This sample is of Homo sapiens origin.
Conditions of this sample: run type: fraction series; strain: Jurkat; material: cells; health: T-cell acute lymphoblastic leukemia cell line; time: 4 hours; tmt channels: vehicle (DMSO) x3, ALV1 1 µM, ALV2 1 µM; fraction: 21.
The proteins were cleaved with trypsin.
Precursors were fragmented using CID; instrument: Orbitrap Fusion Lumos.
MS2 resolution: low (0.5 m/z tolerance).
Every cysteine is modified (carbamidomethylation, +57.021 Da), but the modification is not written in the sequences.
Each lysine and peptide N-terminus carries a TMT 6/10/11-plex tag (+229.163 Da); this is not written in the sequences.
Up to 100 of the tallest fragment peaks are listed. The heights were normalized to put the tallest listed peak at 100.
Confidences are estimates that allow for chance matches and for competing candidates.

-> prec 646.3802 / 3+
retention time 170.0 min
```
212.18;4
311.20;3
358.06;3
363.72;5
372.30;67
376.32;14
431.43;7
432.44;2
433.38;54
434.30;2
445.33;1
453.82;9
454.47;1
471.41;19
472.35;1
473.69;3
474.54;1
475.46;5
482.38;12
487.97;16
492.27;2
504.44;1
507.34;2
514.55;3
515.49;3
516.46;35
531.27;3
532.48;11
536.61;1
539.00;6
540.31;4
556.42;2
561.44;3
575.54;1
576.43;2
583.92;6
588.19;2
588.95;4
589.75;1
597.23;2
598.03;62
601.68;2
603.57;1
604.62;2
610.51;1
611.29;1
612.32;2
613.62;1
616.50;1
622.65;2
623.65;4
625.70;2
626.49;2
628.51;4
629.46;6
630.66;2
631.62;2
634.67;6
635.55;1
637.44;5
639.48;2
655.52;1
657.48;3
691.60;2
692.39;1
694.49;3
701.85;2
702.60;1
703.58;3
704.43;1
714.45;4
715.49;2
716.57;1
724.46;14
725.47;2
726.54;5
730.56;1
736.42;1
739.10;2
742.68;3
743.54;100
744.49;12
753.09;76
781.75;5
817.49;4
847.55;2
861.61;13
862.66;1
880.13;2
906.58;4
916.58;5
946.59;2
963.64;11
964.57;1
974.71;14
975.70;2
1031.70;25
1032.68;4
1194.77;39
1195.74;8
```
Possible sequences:
- QISVGFIGYPNVGK (near certain, 99%)
Formula: C85[13C]8H147N19[15N]2O23 | Calculated mass: 1936.1188 Da | Explained intensity: 80% | Backbone bonds with an ion: 10 of 13 | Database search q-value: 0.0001 | Organism: Homo sapiens | Observed mass: 1936.119 Da | Stretches of unproven order: Q1-I2, S3-V4, P10-N11
What each peak is: 743.54 y5, 753.09 b12++, 372.30 y5++, 598.03 b9++, 433.38 y2, 1194.77 b9, 516.46 b8++, 1031.70 b8, 471.41 b2, 487.97 b7++, 376.32 y1, 974.71 b7, 861.61 b6, 744.49 y5 iso1, 482.38 y7++, 963.64 y7, 532.48 y3, 453.82 y6++, 1195.74 b9 iso1, 539.00 y8++, 726.54 y5-NH3, 637.44 b10-H2O++, 588.95 b9-H2O++, 1032.68 b8 iso1, 906.58 y6, 628.51 y4-H2O, 714.45 b5, 694.49 b11-H2O++, 703.58 b11++, 657.48 b4, 434.30 y2 iso1, 639.48 b4-H2O, 975.70 b7 iso1, 715.49 b5 iso1, 862.66 b6 iso1, 964.57 y7 iso1, 472.35 b2 iso1